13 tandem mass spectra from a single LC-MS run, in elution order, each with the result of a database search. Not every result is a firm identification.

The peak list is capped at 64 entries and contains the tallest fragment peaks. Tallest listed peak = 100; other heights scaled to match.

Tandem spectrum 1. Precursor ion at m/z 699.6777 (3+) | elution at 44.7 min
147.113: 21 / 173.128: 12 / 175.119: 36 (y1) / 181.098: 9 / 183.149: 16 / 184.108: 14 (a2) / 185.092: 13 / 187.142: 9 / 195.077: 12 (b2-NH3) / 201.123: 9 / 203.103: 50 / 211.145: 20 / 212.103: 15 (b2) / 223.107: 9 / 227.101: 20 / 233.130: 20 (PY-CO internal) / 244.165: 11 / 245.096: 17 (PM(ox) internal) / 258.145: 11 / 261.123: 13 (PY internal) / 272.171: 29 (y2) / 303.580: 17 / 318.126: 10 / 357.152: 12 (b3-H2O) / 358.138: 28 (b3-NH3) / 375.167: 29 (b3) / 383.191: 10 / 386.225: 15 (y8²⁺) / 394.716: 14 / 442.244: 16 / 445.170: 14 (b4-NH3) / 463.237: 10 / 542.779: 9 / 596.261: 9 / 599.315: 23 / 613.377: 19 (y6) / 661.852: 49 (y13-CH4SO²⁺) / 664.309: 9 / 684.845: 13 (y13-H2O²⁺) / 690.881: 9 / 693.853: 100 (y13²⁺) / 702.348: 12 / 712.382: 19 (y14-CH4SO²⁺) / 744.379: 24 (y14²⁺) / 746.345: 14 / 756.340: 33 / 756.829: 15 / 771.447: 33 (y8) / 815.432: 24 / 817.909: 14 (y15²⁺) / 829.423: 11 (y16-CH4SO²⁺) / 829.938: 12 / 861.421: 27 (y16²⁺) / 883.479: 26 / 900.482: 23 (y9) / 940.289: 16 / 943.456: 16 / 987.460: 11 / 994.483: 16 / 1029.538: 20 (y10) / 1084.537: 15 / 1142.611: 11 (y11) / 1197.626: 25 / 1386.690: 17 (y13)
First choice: NPYSFTPM(ox)LEEGTGGKVPR picked at isotope +1
Certainty: 98%
Elemental formula: C92H142N24O30S
Backbone bonds with an ion: 12 of 18
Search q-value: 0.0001
Taxon: Bos taurus
Stretches of unproven order: N1-P2, P7-M8, G12-T13, G14-V17

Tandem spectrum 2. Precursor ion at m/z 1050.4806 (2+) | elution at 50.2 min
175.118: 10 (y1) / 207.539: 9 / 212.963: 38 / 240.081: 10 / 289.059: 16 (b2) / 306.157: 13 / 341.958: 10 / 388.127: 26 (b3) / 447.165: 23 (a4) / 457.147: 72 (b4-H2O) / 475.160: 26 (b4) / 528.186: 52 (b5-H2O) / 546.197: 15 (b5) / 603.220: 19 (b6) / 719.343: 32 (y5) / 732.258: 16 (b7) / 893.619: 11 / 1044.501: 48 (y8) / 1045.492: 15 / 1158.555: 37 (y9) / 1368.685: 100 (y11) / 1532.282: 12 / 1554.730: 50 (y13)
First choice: HC(triox)VSAGEPINPEVTEQWR
Certainty: 90%
Elemental formula: C88H134N26O32S
Backbone bonds with an ion: 10 of 17
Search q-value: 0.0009
Taxon: Bos taurus
Stretches of unproven order: H1-C2, P8-I9, P11-V13, T14-W17

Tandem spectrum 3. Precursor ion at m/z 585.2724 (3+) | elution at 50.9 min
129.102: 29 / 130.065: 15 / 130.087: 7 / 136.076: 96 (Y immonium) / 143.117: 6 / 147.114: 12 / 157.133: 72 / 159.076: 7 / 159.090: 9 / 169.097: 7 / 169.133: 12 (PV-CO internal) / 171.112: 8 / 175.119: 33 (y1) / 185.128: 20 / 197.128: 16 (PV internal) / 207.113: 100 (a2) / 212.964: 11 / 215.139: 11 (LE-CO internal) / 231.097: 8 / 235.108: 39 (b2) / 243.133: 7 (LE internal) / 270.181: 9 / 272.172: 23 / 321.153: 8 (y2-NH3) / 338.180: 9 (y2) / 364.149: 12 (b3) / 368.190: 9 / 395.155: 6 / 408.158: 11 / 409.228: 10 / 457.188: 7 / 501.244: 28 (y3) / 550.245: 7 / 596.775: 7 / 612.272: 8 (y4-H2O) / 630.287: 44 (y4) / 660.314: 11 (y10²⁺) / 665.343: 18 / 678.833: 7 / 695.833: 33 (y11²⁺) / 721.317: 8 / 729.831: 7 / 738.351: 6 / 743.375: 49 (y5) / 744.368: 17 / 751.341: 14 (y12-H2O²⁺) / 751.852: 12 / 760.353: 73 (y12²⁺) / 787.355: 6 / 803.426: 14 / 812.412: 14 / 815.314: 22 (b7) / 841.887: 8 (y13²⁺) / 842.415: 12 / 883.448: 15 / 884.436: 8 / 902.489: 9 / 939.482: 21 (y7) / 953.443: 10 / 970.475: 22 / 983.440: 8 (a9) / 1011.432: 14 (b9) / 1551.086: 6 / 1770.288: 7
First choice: AYEAQTEPVLEYYR + a sodium ion in place of a proton (+21.982 Da) (site open)
Certainty: 90%
Taxon: Bos taurus

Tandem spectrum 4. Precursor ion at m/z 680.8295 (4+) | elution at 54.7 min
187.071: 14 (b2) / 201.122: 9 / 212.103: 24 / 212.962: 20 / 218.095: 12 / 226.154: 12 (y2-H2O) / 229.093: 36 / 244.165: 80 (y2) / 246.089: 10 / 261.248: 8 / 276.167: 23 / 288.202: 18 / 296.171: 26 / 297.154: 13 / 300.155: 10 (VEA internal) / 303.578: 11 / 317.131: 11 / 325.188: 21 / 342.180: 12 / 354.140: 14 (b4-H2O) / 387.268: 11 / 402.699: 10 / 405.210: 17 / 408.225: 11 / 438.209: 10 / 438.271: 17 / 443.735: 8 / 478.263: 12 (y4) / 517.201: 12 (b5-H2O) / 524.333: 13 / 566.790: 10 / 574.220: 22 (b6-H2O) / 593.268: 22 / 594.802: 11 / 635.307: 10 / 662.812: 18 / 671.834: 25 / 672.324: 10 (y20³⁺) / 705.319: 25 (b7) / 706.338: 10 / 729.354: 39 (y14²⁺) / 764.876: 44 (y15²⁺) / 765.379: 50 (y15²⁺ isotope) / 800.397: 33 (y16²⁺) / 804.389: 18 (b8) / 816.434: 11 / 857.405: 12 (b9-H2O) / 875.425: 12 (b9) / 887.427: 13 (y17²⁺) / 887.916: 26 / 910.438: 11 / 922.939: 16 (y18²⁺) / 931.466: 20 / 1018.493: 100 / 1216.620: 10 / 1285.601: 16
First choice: EGGQYGLVAAC(pam)AAGGQGHAMIVEAYPK picked at isotope +1
Certainty: 90%
Elemental formula: C118H183N33O37S2
Backbone bonds with an ion: 10 of 26
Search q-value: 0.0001
Taxon: Bos taurus
Stretches of unproven order: E1-G2, G3-L7, G14-E23, A24-Y25, P26-K27

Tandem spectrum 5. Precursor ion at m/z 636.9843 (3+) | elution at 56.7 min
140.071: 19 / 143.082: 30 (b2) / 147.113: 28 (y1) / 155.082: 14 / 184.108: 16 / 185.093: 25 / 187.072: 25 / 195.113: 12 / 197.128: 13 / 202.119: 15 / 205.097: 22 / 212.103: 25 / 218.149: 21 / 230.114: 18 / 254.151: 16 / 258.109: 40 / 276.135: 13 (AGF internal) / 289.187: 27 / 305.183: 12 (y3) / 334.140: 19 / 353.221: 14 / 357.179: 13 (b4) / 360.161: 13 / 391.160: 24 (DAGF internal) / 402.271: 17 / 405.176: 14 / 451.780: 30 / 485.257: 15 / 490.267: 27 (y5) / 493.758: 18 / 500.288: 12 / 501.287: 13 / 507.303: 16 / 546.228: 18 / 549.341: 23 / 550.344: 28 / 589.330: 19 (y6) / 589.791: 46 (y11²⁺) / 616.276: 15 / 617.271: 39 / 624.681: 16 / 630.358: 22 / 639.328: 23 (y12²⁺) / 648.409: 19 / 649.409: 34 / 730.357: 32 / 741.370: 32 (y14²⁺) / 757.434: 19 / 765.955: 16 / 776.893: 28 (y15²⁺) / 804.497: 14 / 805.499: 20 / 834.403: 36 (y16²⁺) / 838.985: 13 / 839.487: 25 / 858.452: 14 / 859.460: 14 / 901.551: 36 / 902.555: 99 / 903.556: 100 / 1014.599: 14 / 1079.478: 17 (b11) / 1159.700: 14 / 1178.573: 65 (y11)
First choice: AAVDAGFVPNDLQVGQTGK + a sodium ion in place of a proton (+21.982 Da) (site open)
Certainty: 90%
Taxon: Bos taurus

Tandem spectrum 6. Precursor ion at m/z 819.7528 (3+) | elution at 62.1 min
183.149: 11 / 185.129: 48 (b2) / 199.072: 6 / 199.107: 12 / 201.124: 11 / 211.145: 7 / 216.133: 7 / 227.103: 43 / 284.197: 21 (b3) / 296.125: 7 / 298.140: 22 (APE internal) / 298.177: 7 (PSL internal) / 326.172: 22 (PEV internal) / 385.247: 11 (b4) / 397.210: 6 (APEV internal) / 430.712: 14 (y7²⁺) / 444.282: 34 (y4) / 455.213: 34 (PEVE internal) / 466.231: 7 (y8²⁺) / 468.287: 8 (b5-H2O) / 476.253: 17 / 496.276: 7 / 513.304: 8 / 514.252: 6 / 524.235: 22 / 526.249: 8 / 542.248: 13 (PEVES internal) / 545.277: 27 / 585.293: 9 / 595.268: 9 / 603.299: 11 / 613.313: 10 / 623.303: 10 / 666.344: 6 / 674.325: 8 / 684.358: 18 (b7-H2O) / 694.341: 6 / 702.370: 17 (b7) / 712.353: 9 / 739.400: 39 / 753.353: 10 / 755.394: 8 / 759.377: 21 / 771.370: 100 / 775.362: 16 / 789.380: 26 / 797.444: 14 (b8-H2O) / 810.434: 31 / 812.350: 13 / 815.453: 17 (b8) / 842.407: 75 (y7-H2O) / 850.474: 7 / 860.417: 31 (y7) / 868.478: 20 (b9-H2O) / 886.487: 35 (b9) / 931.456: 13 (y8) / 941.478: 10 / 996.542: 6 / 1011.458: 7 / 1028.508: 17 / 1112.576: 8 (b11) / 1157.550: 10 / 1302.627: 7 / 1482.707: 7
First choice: AIVTTDTLAPEVESVAP(ox)EC(pam)PSLK
Certainty: 35%
Runners-up: other, probability 65%

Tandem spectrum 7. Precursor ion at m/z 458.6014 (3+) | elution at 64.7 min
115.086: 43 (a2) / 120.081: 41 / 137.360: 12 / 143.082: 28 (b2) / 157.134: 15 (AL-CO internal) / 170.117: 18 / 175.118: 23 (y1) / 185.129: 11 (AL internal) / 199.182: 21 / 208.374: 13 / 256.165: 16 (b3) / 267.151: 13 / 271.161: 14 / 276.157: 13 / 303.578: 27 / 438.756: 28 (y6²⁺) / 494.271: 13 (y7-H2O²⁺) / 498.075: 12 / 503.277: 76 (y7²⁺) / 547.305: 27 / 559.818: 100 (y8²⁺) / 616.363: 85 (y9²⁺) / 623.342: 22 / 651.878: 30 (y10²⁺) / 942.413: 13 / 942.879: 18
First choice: AALLELW(kyn)ELRR
Certainty: 85%
Runners-up: other, probability 15%
Elemental formula: C62H104N18O17
Backbone bonds with an ion: 6 of 10
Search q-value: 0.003
Taxon: Bos taurus
Stretches of unproven order: L6-R10

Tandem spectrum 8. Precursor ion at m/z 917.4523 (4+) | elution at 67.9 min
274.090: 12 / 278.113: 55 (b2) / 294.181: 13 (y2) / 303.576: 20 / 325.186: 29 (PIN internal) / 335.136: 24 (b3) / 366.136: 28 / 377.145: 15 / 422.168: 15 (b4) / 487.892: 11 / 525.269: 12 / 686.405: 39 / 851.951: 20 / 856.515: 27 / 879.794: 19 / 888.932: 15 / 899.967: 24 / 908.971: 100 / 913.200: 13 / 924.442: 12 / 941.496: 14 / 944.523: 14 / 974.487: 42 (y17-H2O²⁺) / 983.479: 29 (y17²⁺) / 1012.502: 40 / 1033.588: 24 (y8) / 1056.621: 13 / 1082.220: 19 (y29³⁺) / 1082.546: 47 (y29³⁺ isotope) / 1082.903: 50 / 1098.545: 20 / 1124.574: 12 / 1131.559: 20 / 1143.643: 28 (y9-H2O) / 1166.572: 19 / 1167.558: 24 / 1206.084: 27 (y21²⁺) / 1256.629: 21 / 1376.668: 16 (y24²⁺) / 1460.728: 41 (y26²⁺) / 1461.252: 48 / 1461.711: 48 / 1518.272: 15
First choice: NYGSPINPAELVTDTKPTSSSDETQPTKWNIFK picked at isotope +1
Certainty: 45%
Runners-up: NYGSPIN(deam)PAELVTDTKPTSSSDETQPTKWNIFK, probability 40%; other, probability 15%
Deamidation and a 13C precursor both add about 1 Da.
Taxon: Bos taurus

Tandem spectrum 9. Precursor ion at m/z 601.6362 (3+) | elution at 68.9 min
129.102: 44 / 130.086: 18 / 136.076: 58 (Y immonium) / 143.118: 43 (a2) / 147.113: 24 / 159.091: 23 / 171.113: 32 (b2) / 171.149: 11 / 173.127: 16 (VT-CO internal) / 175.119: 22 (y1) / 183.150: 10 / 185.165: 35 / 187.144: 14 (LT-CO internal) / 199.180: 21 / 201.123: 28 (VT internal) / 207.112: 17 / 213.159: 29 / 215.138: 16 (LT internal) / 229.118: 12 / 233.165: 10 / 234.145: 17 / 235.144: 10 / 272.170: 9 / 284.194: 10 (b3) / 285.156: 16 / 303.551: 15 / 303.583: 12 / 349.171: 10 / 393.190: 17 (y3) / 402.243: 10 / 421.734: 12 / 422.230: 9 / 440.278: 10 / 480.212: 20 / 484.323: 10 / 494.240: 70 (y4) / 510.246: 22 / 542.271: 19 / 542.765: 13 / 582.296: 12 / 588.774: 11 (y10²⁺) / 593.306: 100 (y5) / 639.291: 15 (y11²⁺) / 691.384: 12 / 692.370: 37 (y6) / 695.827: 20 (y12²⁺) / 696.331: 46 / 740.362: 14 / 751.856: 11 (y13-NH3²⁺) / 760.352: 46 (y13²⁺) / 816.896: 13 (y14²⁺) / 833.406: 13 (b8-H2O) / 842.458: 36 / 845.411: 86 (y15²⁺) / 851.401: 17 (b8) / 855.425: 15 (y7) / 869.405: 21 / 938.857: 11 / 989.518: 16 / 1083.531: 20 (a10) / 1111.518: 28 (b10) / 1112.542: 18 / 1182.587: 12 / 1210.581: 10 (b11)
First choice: IGIELTDSPYVVTSMR, carrying a sodium ion in place of a proton (+21.982 Da) at an undetermined site
Certainty: 90%
Taxon: Bos taurus

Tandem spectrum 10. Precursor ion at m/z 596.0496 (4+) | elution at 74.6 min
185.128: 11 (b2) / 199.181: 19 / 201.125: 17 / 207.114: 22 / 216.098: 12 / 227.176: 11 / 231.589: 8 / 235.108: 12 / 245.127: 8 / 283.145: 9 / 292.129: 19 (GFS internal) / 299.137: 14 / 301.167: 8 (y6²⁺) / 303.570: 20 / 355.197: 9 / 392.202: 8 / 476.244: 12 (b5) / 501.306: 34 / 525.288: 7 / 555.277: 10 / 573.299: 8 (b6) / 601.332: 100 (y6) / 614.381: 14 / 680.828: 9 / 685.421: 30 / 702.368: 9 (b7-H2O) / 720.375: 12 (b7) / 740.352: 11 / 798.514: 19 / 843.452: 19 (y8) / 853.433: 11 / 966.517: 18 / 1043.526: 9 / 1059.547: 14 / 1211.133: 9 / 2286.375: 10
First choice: LAGFSPFFYYQSQELPNGSVK picked at isotope +2
Certainty: 90%
Elemental formula: C113H159N25O32
Backbone bonds with an ion: 6 of 20
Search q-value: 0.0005
Taxon: Bos taurus
Stretches of unproven order: L1-A2, G3-S5, F8-Q13, E14-L15, P16-K21

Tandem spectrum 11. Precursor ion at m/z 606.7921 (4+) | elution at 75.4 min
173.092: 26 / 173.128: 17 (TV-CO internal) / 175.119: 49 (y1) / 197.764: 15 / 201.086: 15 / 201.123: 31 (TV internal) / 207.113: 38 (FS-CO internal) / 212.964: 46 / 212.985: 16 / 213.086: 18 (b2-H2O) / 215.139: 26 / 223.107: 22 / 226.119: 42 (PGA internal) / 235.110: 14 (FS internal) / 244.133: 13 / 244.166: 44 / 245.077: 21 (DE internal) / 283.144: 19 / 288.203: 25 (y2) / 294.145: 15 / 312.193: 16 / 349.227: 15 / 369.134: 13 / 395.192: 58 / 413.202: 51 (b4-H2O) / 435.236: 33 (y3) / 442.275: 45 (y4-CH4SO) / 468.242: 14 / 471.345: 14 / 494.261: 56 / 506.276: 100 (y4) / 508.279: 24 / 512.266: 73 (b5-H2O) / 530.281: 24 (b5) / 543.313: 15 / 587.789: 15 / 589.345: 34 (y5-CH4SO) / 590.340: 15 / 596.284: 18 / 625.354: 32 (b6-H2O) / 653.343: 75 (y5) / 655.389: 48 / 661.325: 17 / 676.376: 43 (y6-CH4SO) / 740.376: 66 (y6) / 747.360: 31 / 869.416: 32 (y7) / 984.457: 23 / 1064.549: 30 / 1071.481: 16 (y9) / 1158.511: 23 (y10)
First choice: ETVTVLPGASYFSSDESFAM(ox)IR picked at isotope +1
Certainty: 99%
Elemental formula: C107H163N25O37S
Backbone bonds with an ion: 10 of 21
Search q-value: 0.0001
Taxon: Bos taurus
Stretches of unproven order: E1-V5, L6-F12, S14-D15

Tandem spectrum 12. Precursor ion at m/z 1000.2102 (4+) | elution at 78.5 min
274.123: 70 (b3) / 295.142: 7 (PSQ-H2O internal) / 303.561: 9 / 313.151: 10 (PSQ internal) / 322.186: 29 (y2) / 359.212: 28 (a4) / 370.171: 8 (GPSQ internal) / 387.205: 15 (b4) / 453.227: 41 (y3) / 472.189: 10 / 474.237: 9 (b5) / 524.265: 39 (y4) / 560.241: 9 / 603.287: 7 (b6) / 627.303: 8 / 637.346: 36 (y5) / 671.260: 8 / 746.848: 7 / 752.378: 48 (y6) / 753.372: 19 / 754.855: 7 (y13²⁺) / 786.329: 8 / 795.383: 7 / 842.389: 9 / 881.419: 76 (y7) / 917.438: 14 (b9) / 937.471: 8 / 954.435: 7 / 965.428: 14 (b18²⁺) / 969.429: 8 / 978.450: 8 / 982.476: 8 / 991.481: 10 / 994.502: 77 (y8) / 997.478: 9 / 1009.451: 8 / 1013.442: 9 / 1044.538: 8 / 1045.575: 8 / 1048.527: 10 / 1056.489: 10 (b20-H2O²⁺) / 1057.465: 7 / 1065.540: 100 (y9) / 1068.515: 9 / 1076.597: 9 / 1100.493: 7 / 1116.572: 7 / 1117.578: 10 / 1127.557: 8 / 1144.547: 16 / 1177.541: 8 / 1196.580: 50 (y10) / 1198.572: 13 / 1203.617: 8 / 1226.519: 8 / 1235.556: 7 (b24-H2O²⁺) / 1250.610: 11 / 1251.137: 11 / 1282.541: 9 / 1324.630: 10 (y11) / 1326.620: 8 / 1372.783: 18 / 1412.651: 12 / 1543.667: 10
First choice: MAAISESNINLC(pam)GSHC(pam)GVSIGEDGPSQMALEDLAMFR picked at isotope +2
Certainty: 95%
Elemental formula: C165H267N47O58S5
Backbone bonds with an ion: 17 of 36
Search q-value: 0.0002
Taxon: Bos taurus
Stretches of unproven order: M1-A3, S7-I9, N10-V18, S19-G24, P25-S26, F36-R37

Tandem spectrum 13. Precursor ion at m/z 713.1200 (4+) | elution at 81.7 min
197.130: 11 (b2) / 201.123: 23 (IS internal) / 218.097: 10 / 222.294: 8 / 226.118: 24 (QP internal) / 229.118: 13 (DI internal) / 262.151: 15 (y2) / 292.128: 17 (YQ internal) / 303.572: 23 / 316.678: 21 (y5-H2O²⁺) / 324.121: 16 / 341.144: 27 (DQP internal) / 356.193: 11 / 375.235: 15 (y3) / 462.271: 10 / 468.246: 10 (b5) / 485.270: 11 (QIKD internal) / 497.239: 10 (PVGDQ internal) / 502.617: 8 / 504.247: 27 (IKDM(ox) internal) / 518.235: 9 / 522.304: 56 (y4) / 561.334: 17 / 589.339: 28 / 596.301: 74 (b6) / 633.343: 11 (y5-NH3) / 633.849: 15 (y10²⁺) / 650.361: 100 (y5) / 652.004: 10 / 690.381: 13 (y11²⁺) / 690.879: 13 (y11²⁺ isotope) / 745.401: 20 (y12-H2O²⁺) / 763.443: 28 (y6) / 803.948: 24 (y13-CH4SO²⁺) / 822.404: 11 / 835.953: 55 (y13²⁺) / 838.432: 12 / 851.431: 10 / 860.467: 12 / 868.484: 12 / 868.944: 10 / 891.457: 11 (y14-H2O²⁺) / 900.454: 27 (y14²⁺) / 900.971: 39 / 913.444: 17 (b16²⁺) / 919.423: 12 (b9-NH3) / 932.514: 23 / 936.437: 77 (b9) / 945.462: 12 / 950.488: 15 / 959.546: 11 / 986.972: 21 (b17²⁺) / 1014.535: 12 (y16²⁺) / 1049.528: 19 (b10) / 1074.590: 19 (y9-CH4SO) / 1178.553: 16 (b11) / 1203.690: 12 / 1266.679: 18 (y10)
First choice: VPVGDQPQDIEYQIKDM(ox)ILQFISR picked at isotope +1
Certainty: 98%
Elemental formula: C127H202N32O40S
Backbone bonds with an ion: 16 of 23
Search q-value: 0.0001
Taxon: Bos taurus
Stretches of unproven order: V1-P2, V3-D5, P7-Q8, Y12-Q13, K15-D16, S23-R24

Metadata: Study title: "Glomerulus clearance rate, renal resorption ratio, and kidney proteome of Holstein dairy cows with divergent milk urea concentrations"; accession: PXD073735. In terms of species, the sample is from Bos taurus. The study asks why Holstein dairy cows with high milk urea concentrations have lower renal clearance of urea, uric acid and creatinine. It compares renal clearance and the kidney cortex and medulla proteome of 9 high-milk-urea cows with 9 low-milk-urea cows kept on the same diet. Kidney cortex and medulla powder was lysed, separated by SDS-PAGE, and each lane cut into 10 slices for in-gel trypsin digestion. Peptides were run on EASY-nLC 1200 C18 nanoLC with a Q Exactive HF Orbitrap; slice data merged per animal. enzyme=trypsin. Instrument: Q Exactive HF.